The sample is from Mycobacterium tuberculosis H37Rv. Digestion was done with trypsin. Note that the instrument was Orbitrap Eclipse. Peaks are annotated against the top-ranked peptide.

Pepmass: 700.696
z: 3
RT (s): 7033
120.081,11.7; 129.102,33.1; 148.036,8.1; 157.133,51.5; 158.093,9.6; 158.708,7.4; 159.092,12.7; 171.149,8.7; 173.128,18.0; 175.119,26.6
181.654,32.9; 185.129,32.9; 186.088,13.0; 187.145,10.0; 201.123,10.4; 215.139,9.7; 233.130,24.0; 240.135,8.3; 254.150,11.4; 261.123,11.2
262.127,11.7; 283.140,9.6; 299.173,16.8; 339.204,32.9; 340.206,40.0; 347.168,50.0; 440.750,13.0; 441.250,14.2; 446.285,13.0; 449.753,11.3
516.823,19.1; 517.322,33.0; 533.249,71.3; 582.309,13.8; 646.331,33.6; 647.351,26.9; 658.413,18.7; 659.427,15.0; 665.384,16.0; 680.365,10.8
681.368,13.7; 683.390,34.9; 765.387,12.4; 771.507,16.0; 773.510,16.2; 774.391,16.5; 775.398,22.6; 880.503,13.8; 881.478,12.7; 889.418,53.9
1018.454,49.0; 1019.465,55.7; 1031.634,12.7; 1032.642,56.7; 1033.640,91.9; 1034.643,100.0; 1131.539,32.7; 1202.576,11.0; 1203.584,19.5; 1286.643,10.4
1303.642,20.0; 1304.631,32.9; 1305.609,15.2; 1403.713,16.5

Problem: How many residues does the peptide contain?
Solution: It has 20 residues.

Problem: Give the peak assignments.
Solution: a2+ at 157.133 | y1-NH3+ at 158.093 | imm(W) at 159.092 | y1+ at 175.119 | b2+ at 185.129 | b3+ at 299.173 | y3+ at 347.168 | y4+ at 533.249 | y5+ at 646.331 | b8-H2O+ at 680.365 | b8-NH3+ at 681.368 | y6+ at 774.391 | b10-H2O+ at 880.503 | b10-NH3+ at 881.478 | y7+ at 889.418 | y8+ at 1018.454 | y8+ iso1 at 1019.465 | y9+ at 1131.539 | y10+ at 1202.576 | y11+ at 1303.642

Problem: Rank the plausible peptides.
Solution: ALNAGATVVTALEDQLWGDR - confident, 99%

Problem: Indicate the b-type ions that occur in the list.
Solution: b2 and b3.

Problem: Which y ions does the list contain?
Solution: y1, y3, y4, y5, y6, y7, y8, y9, y10 and y11.